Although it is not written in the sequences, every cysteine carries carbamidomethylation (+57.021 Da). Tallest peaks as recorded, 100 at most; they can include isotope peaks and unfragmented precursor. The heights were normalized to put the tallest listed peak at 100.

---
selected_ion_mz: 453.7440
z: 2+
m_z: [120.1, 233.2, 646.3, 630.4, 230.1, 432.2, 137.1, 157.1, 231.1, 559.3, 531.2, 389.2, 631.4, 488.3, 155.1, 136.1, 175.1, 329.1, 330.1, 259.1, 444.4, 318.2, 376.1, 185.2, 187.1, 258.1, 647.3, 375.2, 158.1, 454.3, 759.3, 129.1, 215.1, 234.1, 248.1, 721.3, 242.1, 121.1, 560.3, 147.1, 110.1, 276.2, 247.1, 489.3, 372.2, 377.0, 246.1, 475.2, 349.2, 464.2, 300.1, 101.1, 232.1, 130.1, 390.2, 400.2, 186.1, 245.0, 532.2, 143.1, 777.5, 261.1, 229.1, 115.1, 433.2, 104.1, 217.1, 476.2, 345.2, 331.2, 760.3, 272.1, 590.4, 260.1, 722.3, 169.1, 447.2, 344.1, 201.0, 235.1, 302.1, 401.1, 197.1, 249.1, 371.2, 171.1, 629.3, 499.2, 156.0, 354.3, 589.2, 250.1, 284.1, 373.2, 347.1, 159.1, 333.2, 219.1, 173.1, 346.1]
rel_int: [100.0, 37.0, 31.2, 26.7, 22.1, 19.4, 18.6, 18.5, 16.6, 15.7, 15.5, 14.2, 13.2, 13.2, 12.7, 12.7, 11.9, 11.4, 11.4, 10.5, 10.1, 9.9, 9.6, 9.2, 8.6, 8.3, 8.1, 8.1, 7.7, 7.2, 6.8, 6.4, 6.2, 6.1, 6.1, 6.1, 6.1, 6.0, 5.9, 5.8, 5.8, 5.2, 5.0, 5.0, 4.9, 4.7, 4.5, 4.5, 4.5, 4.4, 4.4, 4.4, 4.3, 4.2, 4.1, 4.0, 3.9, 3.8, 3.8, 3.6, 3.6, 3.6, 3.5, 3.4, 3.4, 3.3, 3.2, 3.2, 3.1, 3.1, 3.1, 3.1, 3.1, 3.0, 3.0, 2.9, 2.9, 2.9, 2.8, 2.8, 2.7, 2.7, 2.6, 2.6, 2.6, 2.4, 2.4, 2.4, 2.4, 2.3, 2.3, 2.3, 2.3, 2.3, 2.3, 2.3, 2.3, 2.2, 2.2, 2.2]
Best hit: FIDVGGYK[Label:13C(6)15N(2)]
Reliability: almost certain
Mods: a heavy SILAC label on K8
Formula: C37[13C]6H63N7[15N]2O12
Monoisotopic mass: 905.4738 Da
Error: -0.4 ppm
Source protein: Serine/threonine-protein phosphatase 1 regulatory subunit 10 (PPP1R10, Q96QC0)
Protein positions: 66-73
Species: Homo sapiens
Precursor neutral mass: 905.473 Da
Stretches of unproven order: none
Peaks accounted for: 136.1 imm. Y, 137.1 y1-H2O, 155.1 y1, 233.2 a2, 261.1 b2, 300.1 y2-H2O, 318.2 y2, 375.2 y3, 376.1 b3, 432.2 y4, 433.2 y4 isotope, 475.2 b4, 531.2 y5, 589.2 b6, 629.3 y6-NH3, 646.3 y6, 647.3 y6 isotope, 759.3 y7, 760.3 y7 isotope

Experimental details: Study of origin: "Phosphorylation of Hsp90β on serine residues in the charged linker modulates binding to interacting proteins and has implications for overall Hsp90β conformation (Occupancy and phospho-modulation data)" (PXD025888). Sampled organism(s): Homo sapiens. The measurements were made on Orbitrap Fusion. Expect fragment mass errors of up to 0.5 m/z.